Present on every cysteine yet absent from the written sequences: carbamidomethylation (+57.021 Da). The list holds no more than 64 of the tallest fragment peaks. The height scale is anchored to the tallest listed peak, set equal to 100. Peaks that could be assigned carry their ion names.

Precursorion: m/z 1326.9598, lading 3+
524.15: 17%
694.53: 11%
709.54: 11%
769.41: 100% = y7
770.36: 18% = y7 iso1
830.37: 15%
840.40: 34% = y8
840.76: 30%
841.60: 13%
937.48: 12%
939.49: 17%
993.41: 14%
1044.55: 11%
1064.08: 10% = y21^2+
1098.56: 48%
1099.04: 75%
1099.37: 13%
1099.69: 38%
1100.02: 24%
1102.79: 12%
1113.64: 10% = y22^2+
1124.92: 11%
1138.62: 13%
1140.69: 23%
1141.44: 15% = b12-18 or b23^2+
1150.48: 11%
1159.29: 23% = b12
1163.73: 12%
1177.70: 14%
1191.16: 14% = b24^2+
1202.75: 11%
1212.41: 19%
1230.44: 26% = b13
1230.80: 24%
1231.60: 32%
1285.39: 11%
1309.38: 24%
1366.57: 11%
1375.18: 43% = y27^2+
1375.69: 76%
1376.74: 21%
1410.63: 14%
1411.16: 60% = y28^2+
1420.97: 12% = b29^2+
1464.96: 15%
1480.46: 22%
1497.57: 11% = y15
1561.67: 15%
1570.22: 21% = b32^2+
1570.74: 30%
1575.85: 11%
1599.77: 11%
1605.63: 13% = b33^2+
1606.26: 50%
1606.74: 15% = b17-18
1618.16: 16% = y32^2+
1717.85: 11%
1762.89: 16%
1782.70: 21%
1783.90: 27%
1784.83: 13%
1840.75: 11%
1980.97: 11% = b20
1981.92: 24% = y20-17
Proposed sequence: DADVTGSVDDAIAPPEAEVKDADVTGSVDDAIAPPEAEVK
Certainty: 0.90
Not ruled out: none
Modifications: none
Chemical formula: C168H268N42O69
Calculated monoisotopic mass: 3977.8753 Da
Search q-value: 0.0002
Source protein: Uncharacterized protein (AB1Y20_001817, A0AB34KDJ6)
Residues: 177-216
Organism: Prymnesium parvum
Measured neutral mass: 3977.858 Da
Order taken from the database: D1-V8, D9-I12, P14-E18, D21-V24, G26-D29, D30-I32, P34-K40

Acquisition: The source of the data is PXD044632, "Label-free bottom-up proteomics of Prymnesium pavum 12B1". Sample: Prymnesium parvum. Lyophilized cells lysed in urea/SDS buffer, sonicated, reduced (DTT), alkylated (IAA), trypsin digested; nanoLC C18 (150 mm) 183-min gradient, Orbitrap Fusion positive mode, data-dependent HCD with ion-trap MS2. Recorded for this sample: strain: 12B1; material: lyophilized cell pellet; extract: tryptic peptides (urea/SDS lysate). Proteins were proteolysed with trypsin. The measurements used Orbitrap Fusion as the mass spectrometer and CID for fragmentation. Fragments were measured at unit resolution, so match them within 0.5 m/z.